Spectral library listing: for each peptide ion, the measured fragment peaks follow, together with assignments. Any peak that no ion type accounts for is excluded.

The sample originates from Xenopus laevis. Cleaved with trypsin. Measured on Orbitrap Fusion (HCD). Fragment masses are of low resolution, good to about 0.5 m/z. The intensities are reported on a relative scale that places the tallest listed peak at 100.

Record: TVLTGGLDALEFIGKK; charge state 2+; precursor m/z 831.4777
* 129.1 / 23 = y1-H2O
* 147.1 / 10 = y1
* 173.1 / 77 = a2
* 201.1 / 100 = b2
* 314.1 / 23 = b3
* 332.2 / 17 = y3
* 397.1 / 8 = b4-H2O
* 415.3 / 9 = b4
* 444.2 / 7 = a5
* 445.3 / 12 = y4
* 511.3 / 9 = b6-H2O
* 592.4 / 16 = y5
* 595.9 / 7 = y11++
* 624.5 / 12 = y12++ or b7-H2O
* 675.0 / 27 = y13++
* 721.4 / 13 = y6
* 722.5 / 22 = y14-H2O++
* 731.5 / 44 = y14++
* 834.5 / 11 = y7
* 835.5 / 6 = y7 iso1
* 905.5 / 24 = y8
* 906.4 / 13 = y8 iso1
* 1020.5 / 38 = y9
* 1021.5 / 17 = y9 iso1
* 1133.7 / 9 = y10
* 1190.6 / 20 = y11
* 1191.6 / 18 = y11 iso1
* 1247.7 / 62 = y12
* 1248.7 / 44 = y12 iso1
* 1348.7 / 49 = y13
* 1349.7 / 46 = y13 iso1
* 1461.8 / 32 = y14
* 1462.7 / 25 = y14 iso1
Confidence in the match: almost certain, 99%

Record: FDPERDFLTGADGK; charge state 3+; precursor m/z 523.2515
* 120.2 / 38 = immonium F
* 129.0 / 51 = y1-H2O
* 147.2 / 19 = y1
* 186.2 / 13 = y2-H2O
* 187.1 / 14 = y2-NH3
* 204.1 / 31 = y2
* 235.1 / 33 = a2
* 263.0 / 17 = b2
* 319.2 / 12 = y3
* 435.9 / 14 = y12+++
* 447.2 / 17 = y5
* 531.2 / 12 = y6-NH3 or y10-H2O++
* 548.2 / 26 = y6
* 644.3 / 25 = y12-H2O++ or y7-NH3
* 653.4 / 100 = y12++
* 711.1 / 9 = y13++
* 808.4 / 6 = y8
* 907.4 / 8 = b7
* 908.4 / 4 = b7 iso1
* 1103.5 / 12 = b9-H2O
Confidence in the match: almost certain, 99%

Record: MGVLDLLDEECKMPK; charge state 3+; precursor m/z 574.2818
* 129.2 / 64 = y1-H2O
* 147.1 / 30 = y1
* 189.0 / 64 = b2
* 201.1 / 43 = b4++
* 227.1 / 14 = y2-NH3
* 244.1 / 56 = y2
* 288.1 / 39 = b3
* 371.6 / 12 = b7++
* 375.2 / 15 = y3
* 490.3 / 14 = y8++
* 498.3 / 14 = b5-H2O
* 546.6 / 17 = y9++
* 603.5 / 29 = y10++
* 606.2 / 19 = y5
* 661.0 / 27 = y11++
* 717.4 / 49 = y12++
* 735.3 / 21 = y6
* 795.7 / 35 = y14++
* 864.4 / 30 = y7
* 961.5 / 8 = y8-H2O
* 979.3 / 100 = y8
* 980.3 / 28 = y8 iso1
* 1092.5 / 50 = y9
* 1093.5 / 16 = y9 iso1
* 1205.6 / 18 = y10
* 1320.8 / 7 = y11
* 1433.6 / 6 = y12
Confidence in the match: almost certain, 99%

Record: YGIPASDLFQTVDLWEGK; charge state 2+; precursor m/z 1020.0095
* 129.0 / 19 = y1-H2O
* 159.1 / 11 = immonium W
* 204.1 / 31 = y2
* 221.1 / 23 = b2
* 315.2 / 13 = y3-H2O
* 333.2 / 25 = y3
* 484.2 / 24 = b5-H2O
* 502.2 / 6 = b5
* 519.2 / 28 = y4
* 632.2 / 25 = y5
* 633.3 / 7 = y5 iso1
* 686.3 / 6 = b7-H2O
* 704.3 / 7 = b7
* 747.4 / 30 = y6
* 748.4 / 8 = y6 iso1
* 799.4 / 6 = b8-H2O
* 844.6 / 24 = y15-H2O++
* 846.4 / 13 = y7
* 847.5 / 8 = y7 iso1
* 853.6 / 100 = y15++
* 910.2 / 7 = y16++
* 947.4 / 34 = y8
* 948.4 / 15 = y8 iso1
* 1058.5 / 14 = y9-NH3
* 1074.5 / 13 = b10-H2O
* 1075.5 / 40 = y9
* 1076.5 / 14 = y9 iso1
* 1222.6 / 42 = y10
* 1223.6 / 23 = y10 iso1
* 1335.7 / 17 = y11
* 1336.7 / 11 = y11 iso1
* 1450.7 / 11 = y12
* 1451.7 / 10 = y12 iso1
* 1537.7 / 22 = y13
* 1538.7 / 14 = y13 iso1
* 1608.8 / 7 = y14
* 1609.8 / 7 = y14 iso1
* 1705.8 / 26 = y15
Confidence in the match: almost certain, 99%